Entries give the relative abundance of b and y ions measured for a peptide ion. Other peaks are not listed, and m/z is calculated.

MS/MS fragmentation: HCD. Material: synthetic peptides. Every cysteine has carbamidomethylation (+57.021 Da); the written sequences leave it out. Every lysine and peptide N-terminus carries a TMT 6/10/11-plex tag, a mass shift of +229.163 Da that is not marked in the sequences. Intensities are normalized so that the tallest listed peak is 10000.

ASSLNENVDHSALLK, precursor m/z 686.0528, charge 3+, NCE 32
(301.207 2000) b1
(376.276 10000) y1
(388.239 1500) b2
(449.290 1200) y6²⁺
(475.271 5298) b3
(489.360 8501) y2
(506.803 200) y7²⁺
(588.355 5200) b4
(602.444 5601) y3
(613.359 200) y9²⁺
(648.823 2300) b10²⁺
(673.481 6899) y4
(692.339 2100) b11²⁺

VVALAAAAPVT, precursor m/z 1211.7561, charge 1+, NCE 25
(316.187 300) y3
(329.239 300) b1
(428.307 500) b2
(499.344 800) b3
(612.428 1600) b4
(683.465 2400) b5
(754.502 3000) b6
(825.540 5400) b7
(896.577 10000) b8
(1092.698 500) b10

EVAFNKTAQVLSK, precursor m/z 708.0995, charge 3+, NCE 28
(359.213 6499) b1
(376.276 3501) y1
(458.281 4299) b2
(463.308 5698) y2
(529.318 3899) b3
(574.347 2900) b6²⁺
(576.392 6802) y3
(624.871 4399) b7²⁺
(660.390 4600) b8²⁺
(666.934 1200) y8²⁺
(675.460 3799) y4
(723.956 2500) y9²⁺
(724.419 10000) b9²⁺
(773.953 5601) b10²⁺
(790.430 1700) b5
(797.490 2500) y10²⁺
(803.519 3501) y5
(830.495 3601) b11²⁺
(833.009 3501) y11²⁺
(874.011 1899) b12²⁺
(874.556 3899) y6
(882.543 3799) y12²⁺
(975.604 4900) y7
(1147.688 300) b6
(1319.772 400) b8
(1447.831 500) b9
(1546.899 200) b10

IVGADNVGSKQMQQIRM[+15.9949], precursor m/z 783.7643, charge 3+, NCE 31
(343.254 10000) b1
(442.323 5000) b2
(685.408 10000) b5
(700.419 2500) b10²⁺
(764.448 3750) b11²⁺
(799.451 2500) b6
(829.969 2500) b12²⁺
(832.942 5000) y12²⁺
(893.998 2500) b13²⁺
(958.027 1250) b14²⁺
(1004.019 2500) y16²⁺
(1014.569 1250) b15²⁺